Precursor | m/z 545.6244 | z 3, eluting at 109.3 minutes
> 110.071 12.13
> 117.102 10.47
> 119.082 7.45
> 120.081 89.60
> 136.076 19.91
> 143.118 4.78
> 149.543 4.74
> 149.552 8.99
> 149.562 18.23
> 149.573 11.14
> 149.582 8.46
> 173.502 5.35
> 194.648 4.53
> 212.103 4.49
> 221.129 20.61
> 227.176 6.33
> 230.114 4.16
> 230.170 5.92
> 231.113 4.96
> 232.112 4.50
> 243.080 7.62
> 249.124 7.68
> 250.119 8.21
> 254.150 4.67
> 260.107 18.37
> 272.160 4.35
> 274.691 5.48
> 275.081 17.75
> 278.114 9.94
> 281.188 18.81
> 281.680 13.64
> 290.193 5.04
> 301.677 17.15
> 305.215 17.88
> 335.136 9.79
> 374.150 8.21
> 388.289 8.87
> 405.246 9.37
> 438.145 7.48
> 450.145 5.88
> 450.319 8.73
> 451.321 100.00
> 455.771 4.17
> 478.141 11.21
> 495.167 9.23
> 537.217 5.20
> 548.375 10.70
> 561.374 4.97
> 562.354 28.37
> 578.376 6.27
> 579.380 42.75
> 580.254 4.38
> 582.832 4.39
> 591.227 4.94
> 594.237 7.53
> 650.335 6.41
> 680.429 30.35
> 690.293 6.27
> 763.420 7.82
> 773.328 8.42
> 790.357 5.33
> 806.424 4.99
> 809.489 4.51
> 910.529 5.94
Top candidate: VC[Carbamidomethyl]NYGLTFTQK[TMTpro]
Est. probability: 99%
Modified residues: carbamidomethylation on C2 and a TMTpro tag on K11 | Theoretical neutral mass: 1633.8459 Da | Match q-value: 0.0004 | Precursor neutral mass: 1633.851 Da
Peaks accounted for: 451.321 -> y1, 120.081 -> imm(F), 579.380 -> y2, 680.429 -> y3, 562.354 -> y2-NH3, 221.129 -> internal TF-CO, 136.076 -> imm(Y), 260.107 -> b2, 305.215 -> intact tag, 275.081 -> internal C[Carbamidomethyl]N, 281.680 -> y2-NH3++, 278.114 -> internal NY, 335.136 -> internal NYG, 405.246 -> y4-H2O++, 495.167 -> internal C[Carbamidomethyl]NYG, 250.119 -> internal NY-CO, 374.150 -> b3, 249.124 -> internal TF, 594.237 -> b5, 438.145 -> internal C[Carbamidomethyl]NY, 690.293 -> b6-NH3, 910.529 -> y5-H2O, 790.357 -> b7-H2O, 537.217 -> b4, 290.193 -> y2++, 231.113 -> internal TF-H2O, 254.150 -> internal GLT-H2O, 809.489 -> y4-H2O, 232.112 -> a2, 212.103 -> internal TQ-H2O, 272.160 -> internal GLT, 455.771 -> y5-H2O++, 230.114 -> internal TQ

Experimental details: The material is from Mus musculus. Proteolysis: trypsin. Fragmentation by HCD; spectra measured on Orbitrap Fusion.